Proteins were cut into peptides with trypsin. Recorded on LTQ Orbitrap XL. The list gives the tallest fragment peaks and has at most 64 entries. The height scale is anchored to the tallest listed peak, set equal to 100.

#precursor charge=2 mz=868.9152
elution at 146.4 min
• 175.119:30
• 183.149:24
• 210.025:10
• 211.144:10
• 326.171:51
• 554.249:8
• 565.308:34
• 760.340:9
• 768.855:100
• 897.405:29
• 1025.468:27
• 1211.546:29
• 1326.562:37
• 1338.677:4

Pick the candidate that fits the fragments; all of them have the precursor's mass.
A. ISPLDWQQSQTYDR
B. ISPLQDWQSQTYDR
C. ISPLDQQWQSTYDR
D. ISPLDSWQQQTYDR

A fits best.

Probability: 99%
Annotation: y1 +R (175.119), y4 +TYD (554.249), y7 +QSQ (897.405), y8 +Q (1025.468), y9 +W (1211.546), y10 +D (1326.562), y12 2+ +PL (768.855), y12-NH3 2+ (760.340), internal PL-CO (183.149), internal PL (211.144), internal PLD (326.171)